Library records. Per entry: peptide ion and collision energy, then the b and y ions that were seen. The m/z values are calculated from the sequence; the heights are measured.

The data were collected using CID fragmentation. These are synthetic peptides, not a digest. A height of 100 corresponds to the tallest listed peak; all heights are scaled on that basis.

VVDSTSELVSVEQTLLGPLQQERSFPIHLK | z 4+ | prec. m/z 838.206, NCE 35
- 502.251, 1 b5
- 531.635, 2 y13(3+)
- 550.642, 1 y14(3+)
- 563.822, 1 y9(2+)
- 588.337, 2 y15(3+)
- 607.393, 2 y5
- 626.032, 2 y16(3+)
- 627.851, 2 y10(2+)
- 659.714, 2 y17(3+)
- 691.881, 2 y11(2+)
- 702.400, 2 y18(3+)
- 718.325, 4 b7
- 745.415, 2 y19(3+)
- 748.423, 3 y12(2+)
- 754.461, 2 y6
- 778.437, 2 y20(3+)
- 796.949, 53 y13(2+)
- 807.448, 8 y21(3+)
- 825.460, 100 y14(2+)
- 878.166, 3 y23(3+)
- 882.002, 86 y15(2+)
- 921.180, 5 y24(3+)
- 930.478, 18 b9
- 938.544, 17 y16(2+)
- 950.190, 11 y25(3+)
- 983.873, 5 y26(3+)
- 989.068, 6 y17(2+)
- 997.594, 2 y8
- 1012.884, 9 y27(3+)
- 1017.510, 4 b10
- 1030.875, 1 b28(3+)
- 1051.226, 100 y28(3+)
- 1068.570, 1 b29(3+)
- 1084.249, 2 y29(3+)
- 1116.578, 2 b11
- 1117.618, 7 y19(2+)
- 1126.637, 2 y9
- 1167.152, 1 y20(2+)
- 1210.668, 5 y21(2+)
- 1260.203, 2 y22(2+)
- 1474.727, 1 b14

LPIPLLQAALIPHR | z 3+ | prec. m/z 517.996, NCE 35
- 175.119, 3 y1
- 205.119, 7 y3(2+)
- 211.144, 9 b2
- 261.661, 3 y4(2+)
- 312.178, 2 y2
- 318.203, 2 y5(2+)
- 324.228, 10 b3
- 353.722, 2 y6(2+)
- 389.240, 1 y7(2+)
- 409.231, 100 y3
- 453.269, 1 y8(2+)
- 509.811, 1 y9(2+)
- 522.315, 2 y4
- 534.365, 3 b5
- 614.880, 84 y11(2+)
- 635.399, 17 y5
- 647.449, 3 b6
- 671.422, 28 y12(2+)
- 689.434, 2 b13(2+)
- 706.436, 5 y6
- 719.948, 14 y13(2+)
- 775.508, 5 b7
- 777.473, 4 y7
- 846.545, 10 b8
- 917.582, 21 b9
- 1030.666, 31 b10
- 1143.750, 2 b11

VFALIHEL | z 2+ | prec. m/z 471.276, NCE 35
- 247.144, 38 b2
- 318.181, 17 b3
- 348.208, 2 y6(2+)
- 398.203, 10 y3
- 405.729, 14 b7(2+)
- 421.742, 4 y7(2+)
- 431.265, 14 b4
- 511.287, 25 y4
- 544.349, 5 b5
- 624.372, 20 y5
- 681.408, 3 b6
- 695.409, 100 y6
- 810.451, 5 b7
- 842.477, 5 y7

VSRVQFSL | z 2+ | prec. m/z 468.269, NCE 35
- 132.102, 1 y1
- 187.108, 3 b2
- 219.134, 58 y2
- 343.209, 13 b3
- 359.206, 9 b6(2+)
- 366.202, 48 y3
- 375.219, 2 y6(2+)
- 402.722, 83 b7(2+)
- 418.735, 2 y7(2+)
- 442.277, 20 b4
- 494.261, 8 y4
- 570.336, 99 b5
- 593.329, 7 y5
- 717.404, 100 b6
- 749.430, 10 y6
- 804.436, 53 b7
- 836.462, 8 y7

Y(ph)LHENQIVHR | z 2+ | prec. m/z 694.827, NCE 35
- 312.178, 15 y2
- 326.698, 2 y5(2+)
- 357.121, 9 b2
- 369.136, 2 b5(2+)
- 383.720, 4 y6(2+)
- 411.246, 25 y3
- 433.166, 7 b6(2+)
- 448.241, 5 y7(2+)
- 489.708, 4 b7(2+)
- 494.180, 26 b3
- 516.770, 100 y8(2+)
- 524.330, 18 y4
- 539.242, 8 b8(2+)
- 573.312, 11 y9(2+)
- 607.771, 8 b9(2+)
- 623.223, 24 b4
- 652.389, 27 y5
- 737.265, 9 b5
- 766.432, 39 y6
- 865.324, 10 b6
- 895.474, 44 y7
- 978.408, 23 b7
- 1032.533, 10 y8
- 1077.476, 23 b8
- 1145.617, 3 y9
- 1214.535, 14 b9

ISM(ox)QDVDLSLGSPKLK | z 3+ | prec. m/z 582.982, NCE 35
- 201.123, 4 b2
- 371.745, 3 y7(2+)
- 415.261, 4 y8(2+)
- 471.803, 6 y9(2+)
- 476.217, 2 b4
- 485.345, 7 y4
- 529.316, 3 y10(2+)
- 572.377, 5 y5
- 591.244, 1 b5
- 629.398, 28 y6
- 636.364, 11 y12(2+)
- 690.313, 3 b6
- 700.393, 15 y13(2+)
- 742.482, 9 y7
- 744.374, 3 b14(2+)
- 773.911, 69 y14(2+)
- 800.916, 4 b15(2+)
- 805.340, 10 b7
- 817.427, 100 y15(2+)
- 829.514, 6 y8
- 918.424, 2 b8
- 1005.456, 3 b9

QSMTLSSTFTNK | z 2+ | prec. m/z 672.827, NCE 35
- 216.098, 4 b2
- 261.156, 2 y2
- 347.138, 6 b3
- 362.203, 9 y3
- 448.186, 2 b4
- 449.237, 1 y8(2+)
- 499.761, 2 y9(2+)
- 509.272, 16 y4
- 561.270, 7 b5
- 565.282, 5 y10(2+)
- 608.798, 4 y11(2+)
- 610.320, 12 y5
- 648.302, 5 b6
- 697.352, 35 y6
- 735.334, 2 b7
- 784.384, 100 y7
- 836.382, 7 b8
- 897.468, 28 y8
- 983.450, 2 b9
- 998.515, 24 y9
- 1084.498, 2 b10
- 1129.556, 12 y10
- 1198.541, 5 b11
- 1216.588, 5 y11

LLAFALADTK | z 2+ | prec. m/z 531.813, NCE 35
- 227.175, 26 b2
- 248.160, 6 y2
- 298.213, 11 b3
- 363.187, 9 y3
- 418.729, 3 y8(2+)
- 434.225, 13 y4
- 445.281, 7 b4
- 516.318, 9 b5
- 547.309, 14 y5
- 618.346, 23 y6
- 629.402, 9 b6
- 700.439, 8 b7
- 765.414, 27 y7
- 815.466, 8 b8
- 836.451, 100 y8
- 916.514, 1 b9
- 949.535, 3 y9